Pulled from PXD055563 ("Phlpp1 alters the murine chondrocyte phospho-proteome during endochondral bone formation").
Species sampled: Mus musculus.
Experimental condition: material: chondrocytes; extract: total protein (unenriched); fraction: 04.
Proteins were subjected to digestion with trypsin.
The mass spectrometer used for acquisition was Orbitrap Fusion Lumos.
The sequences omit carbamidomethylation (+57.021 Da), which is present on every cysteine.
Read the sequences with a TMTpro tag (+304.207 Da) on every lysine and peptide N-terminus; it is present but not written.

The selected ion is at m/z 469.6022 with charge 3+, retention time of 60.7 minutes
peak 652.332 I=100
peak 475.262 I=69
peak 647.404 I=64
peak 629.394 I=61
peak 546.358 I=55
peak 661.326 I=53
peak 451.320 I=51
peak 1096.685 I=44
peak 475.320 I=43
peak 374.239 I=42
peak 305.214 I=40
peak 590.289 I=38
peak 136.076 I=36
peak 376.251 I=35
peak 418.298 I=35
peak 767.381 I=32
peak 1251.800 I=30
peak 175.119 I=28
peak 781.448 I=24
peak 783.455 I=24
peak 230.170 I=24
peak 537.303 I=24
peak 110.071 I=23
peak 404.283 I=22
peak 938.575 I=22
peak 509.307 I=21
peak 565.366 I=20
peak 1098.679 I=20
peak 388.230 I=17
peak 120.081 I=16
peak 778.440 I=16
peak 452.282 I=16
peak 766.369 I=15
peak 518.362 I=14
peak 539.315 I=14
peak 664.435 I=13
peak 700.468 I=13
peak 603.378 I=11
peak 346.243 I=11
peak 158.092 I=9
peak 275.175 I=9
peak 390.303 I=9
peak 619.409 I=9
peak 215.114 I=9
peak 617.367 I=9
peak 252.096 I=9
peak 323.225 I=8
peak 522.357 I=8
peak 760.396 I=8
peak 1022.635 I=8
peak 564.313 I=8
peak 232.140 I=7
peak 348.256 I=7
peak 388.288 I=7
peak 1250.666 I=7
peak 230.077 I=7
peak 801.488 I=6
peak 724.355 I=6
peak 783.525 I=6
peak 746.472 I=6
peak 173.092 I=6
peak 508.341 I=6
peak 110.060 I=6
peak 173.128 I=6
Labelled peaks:
175.119 y1
232.140 y2
388.230 y4
475.262 y5
590.289 y6
661.326 y7
760.396 y8
418.298 b1
475.320 b2
546.358 b3
647.404 b4
746.472 b5
158.092 y1-NH3
215.114 y2-NH3
629.394 b4-H2O
390.303 a1
518.362 a3
619.409 a4
305.214 cleaved tag
Hits:
* LGATVADSGVGR: 99%
Precursor mass error: -0.2 ppm; Intensity explained: 40%; Bonds covered: 10 of 11; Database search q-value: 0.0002; Species: Mus musculus